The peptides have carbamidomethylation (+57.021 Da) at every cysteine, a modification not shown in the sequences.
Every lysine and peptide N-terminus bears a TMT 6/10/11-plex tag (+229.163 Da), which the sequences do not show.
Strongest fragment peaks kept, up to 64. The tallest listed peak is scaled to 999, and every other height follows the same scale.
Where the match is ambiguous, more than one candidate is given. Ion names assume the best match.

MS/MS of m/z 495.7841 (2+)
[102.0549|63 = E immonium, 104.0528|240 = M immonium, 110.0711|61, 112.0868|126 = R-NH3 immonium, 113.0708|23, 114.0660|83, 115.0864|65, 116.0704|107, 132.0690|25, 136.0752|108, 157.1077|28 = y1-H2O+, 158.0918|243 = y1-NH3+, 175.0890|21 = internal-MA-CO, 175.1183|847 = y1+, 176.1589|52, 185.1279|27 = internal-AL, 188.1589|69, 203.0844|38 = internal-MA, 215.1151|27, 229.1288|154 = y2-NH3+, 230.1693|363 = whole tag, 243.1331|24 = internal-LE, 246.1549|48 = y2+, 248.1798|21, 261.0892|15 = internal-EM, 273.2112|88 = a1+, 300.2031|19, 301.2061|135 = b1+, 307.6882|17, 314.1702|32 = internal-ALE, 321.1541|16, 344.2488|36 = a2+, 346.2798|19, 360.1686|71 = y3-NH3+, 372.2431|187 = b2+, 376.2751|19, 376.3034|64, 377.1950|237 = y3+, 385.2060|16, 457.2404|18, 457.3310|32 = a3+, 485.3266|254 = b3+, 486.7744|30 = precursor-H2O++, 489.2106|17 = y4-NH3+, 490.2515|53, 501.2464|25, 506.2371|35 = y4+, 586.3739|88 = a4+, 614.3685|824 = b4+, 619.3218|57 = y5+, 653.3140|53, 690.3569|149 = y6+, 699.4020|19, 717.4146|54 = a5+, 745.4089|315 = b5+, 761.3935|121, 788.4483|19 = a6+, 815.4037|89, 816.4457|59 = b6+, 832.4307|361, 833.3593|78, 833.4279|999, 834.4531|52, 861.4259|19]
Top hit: AALEMAR (99%)
Mods: only the fixed ones; Chemical formula: C39[13C]4H76N11[15N]O12S; Monoisotopic mass: 989.5531 Da; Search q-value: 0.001; Source protein: Small G protein signaling modulator 1-like protein (NEMVEDRAFT_v1g163111, A7RV83); Position in protein: 949-955; Neutral mass: 989.554 Da; Residues the ladder does not order: none

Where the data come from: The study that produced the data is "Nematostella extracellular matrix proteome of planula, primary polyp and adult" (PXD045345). organism=Nematostella vectensis. Experimental condition: material: decellularized mesoglea (extracellular matrix). Proteolysis: trypsin. Instrument: Q Exactive.